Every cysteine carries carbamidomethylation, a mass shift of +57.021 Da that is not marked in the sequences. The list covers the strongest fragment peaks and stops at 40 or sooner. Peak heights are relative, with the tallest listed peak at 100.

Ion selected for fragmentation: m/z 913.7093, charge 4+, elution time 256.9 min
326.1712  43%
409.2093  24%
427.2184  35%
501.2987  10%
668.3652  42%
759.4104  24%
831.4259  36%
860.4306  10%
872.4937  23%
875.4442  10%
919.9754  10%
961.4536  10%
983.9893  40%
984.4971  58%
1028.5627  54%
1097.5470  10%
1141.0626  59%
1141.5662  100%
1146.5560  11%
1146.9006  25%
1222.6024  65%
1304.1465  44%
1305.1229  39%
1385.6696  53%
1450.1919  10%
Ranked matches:
1. LTPDLTLQYYYSNLEDFYKQHFLGATHVFK: 90%
PTMs: none; Elemental formula: C174H247N39O48; Monoisotopic mass: 3650.8086 Da; Precursor error: -0.1 ppm; Bonds covered: 10 of 29; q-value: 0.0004; Protein: Outer-membrane porin E (oprE, Q88R99); Species: Pseudomonas putida; Neutral mass: 3650.808 Da; Order not fixed by the main ion series: L1-T2, P3-D4, L5-Q8, N13-L14, E15-F22, G24-K30
Peak assignments:
ion	m/z
int(PDL)	326.1712
b4-H2O	409.2093
b4	427.2184
y7	759.4104
y8	872.4937
y16(2+)	983.9893
y16(2+)+i	984.4971
y18(2+)	1097.5470
y19(2+)	1141.0626
y19(2+)+i	1141.5662
y28(3+)	1146.5560
y28(3+)+i	1146.9006
y20(2+)	1222.6024
y21(2+)	1304.1465
y22(2+)	1385.6696

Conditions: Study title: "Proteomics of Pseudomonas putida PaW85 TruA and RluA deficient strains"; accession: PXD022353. Species of origin: Pseudomonas putida KT2440. Proteins were digested with trypsin. The experiment used LTQ Orbitrap XL as its mass spectrometer.